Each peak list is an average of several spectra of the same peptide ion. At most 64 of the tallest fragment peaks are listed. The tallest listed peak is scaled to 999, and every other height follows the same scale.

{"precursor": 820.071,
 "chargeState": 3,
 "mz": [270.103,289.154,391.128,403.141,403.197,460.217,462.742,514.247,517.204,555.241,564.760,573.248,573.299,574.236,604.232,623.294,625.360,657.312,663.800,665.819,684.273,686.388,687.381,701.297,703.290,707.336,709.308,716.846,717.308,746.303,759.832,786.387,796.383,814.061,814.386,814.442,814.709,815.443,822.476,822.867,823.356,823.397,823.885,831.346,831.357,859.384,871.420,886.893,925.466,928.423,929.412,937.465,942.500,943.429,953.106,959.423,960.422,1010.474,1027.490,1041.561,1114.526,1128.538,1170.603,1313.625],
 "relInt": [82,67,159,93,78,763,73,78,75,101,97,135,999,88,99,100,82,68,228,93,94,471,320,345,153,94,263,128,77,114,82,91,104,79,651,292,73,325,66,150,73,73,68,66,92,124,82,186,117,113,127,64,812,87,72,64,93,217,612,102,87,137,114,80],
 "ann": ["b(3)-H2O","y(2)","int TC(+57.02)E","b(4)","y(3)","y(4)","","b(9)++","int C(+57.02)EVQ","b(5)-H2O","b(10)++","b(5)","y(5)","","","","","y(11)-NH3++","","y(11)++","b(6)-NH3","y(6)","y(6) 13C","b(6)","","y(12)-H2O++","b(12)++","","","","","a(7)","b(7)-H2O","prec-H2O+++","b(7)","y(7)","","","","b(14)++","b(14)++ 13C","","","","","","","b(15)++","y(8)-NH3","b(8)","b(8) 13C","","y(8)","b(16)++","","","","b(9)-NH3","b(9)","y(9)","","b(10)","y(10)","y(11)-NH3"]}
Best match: DTADK(+42.01)QINVTC(+57.02)EVQQLLGNNR, probability 0.80; (+42.01)-DTADKQINVTC(+57.02)EVQQLLGNNR, probability 0.15
Protein: ATP synthase subunit beta, chloroplastic (atpB, P00827)
Protein's organism: Zea mays

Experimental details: Source species: Zea mays. Precursor fragmentation: CID.